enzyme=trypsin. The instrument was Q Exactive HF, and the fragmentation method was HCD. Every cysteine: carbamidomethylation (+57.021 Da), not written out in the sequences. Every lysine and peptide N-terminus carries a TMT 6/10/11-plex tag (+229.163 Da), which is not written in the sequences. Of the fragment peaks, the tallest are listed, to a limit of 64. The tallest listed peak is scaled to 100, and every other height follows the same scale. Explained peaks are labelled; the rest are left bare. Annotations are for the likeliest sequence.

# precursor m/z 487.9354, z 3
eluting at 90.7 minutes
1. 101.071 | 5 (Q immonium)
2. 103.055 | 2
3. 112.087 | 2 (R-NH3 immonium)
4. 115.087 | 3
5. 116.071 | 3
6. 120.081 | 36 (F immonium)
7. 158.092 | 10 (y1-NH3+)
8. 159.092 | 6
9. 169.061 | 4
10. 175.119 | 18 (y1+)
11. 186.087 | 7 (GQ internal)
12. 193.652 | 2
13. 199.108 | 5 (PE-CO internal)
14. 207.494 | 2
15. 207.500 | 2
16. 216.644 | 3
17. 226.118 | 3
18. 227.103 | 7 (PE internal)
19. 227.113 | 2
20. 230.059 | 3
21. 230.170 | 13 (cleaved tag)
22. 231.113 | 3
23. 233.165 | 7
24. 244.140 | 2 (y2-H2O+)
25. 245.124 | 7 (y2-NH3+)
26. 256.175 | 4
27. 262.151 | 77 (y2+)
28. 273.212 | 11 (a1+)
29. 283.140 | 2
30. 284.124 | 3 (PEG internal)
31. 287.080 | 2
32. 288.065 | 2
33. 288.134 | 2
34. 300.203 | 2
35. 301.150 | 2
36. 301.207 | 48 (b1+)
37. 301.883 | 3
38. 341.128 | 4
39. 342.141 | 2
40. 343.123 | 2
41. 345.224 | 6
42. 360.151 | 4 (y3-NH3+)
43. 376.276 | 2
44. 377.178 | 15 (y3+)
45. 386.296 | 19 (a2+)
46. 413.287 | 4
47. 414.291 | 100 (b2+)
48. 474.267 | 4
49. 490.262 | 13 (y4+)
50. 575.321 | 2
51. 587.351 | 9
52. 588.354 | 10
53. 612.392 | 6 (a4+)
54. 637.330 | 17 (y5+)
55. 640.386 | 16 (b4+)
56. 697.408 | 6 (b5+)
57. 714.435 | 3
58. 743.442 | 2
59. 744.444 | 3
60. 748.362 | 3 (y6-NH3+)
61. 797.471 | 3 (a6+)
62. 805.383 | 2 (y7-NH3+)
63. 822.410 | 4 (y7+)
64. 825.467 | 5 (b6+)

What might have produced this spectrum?
AIPEGQFIDSR [confident, 99%]

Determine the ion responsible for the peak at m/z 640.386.
Assignment for m/z 640.386: b4+, i.e. the first 4 residues (AIPE), charge 1+.

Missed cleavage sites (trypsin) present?
No.

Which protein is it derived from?
Myosin-6 (Myh6, Q02566), residues 731 to 741 (other genes whose proteins hold it: 1).